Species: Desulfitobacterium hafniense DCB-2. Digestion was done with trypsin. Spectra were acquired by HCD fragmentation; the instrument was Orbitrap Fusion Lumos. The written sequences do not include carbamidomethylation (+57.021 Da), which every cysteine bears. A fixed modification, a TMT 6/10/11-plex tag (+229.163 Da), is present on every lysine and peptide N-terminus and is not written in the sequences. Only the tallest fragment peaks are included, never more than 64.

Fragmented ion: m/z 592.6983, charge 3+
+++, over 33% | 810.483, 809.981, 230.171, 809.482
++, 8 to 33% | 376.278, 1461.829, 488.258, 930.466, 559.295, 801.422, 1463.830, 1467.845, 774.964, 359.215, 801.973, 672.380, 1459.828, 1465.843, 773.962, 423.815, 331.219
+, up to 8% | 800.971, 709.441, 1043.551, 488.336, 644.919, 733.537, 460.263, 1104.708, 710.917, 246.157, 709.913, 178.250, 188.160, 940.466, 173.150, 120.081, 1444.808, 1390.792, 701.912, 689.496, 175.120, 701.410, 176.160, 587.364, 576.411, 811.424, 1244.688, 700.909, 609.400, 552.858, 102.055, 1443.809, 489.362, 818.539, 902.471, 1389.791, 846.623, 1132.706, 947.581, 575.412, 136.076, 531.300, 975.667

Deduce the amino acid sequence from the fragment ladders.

The neutral mass calculated from the precursor m/z 592.6983 and charge 3+ is 1775.073 Da.

Starting from water plus a proton (19.018), the y series reads from the C-terminus:
y1 376.278: +357.260 = K(+229.16)
y2 733.537: +357.259 = K(+229.16)
y3 846.623: +113.086 = L/I
y4 975.667: +129.044 = E
y5 1104.708: +129.041 = E
From the last y ion to the intact peptide (MH+): 671.37 = a stretch that the mass alone does not identify

b ions read from the N-terminal end; the starting point is a proton (1.007):
b1 359.215: +358.208 = E with the terminal +229.16
b2 488.258: +129.043 = E
b3 559.295: +71.037 = A
b4 672.380: +113.085 = L/I
b5 801.422: +129.042 = E
b6 930.466: +129.044 = E
b7 1043.551: +113.085 = L/I
Difference between MH+ less water and the last b ion: 714.52 = tentatively K(+229.16) + K(+229.16)

EEALEEIKK, calculated mass 1775.065 Da, is the peptide that was matched. The steps do not tell L from I, so the letters chosen there are not shown by the ladders.

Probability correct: 99%
Peaks accounted for:
| m/z | ion |
|---|---|
| 102.055 | Imm-E |
| 230.171 | tag ion |
| 331.219 | a1 |
| 359.215 | b1 |
| 376.278 | y1 |
| 423.815 | y3 2+ |
| 460.263 | a2 |
| 488.258 | b2 |
| 488.336 | y4 2+ |
| 531.300 | a3 |
| 552.858 | y5 2+ |
| 559.295 | b3 |
| 609.400 | y6 2+ |
| 644.919 | y7 2+ |
| 672.380 | b4 |
| 700.909 | b8 2+ |
| 701.410 | b8 2+ iso1 |
| 701.912 | b8 2+ iso2 |
| 709.441 | y8 2+ |
| 733.537 | y2 |
| 801.422 | b5 |
| 846.623 | y3 |
| 902.471 | a6 |
| 930.466 | b6 |
| 975.667 | y4 |
| 1043.551 | b7 |
| 1104.708 | y5 |